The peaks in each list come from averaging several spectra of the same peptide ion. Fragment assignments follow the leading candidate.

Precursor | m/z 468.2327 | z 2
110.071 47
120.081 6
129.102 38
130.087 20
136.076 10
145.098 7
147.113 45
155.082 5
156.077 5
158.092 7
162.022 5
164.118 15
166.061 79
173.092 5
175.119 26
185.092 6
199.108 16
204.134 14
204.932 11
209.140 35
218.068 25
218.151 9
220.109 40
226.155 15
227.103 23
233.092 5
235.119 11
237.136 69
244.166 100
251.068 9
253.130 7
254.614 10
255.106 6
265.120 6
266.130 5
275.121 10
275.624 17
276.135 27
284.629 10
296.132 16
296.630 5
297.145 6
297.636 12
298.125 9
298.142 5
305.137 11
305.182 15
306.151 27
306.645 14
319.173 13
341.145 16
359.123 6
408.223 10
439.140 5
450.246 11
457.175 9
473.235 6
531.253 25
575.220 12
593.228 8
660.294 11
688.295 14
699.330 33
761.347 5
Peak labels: {"y_1": 147.113, "y_2": 244.166, "y_4": 473.235, "y_6": 699.330, "b_2": 237.136, "y_1-H2O": 129.102, "y_1-NH3": 130.087, "y_2-H2O": 226.155, "a_2": 209.140, "PEN internal": 341.145, "END internal": 359.123, "H immonium": 110.071}
Candidate: VHPENDPK (99%)
Modified residues: none | Elemental formula: C40H62N12O14 | From protein: Ketol-acid reductoisomerase (NADP(+)) (ilvC, P05793) | Position in protein: 177-184 | Order not shown by the fragments: V1-H2, P3-E4, N5-D6

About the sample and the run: Taxonomy: Escherichia coli. Method used for fragmentation: HCD.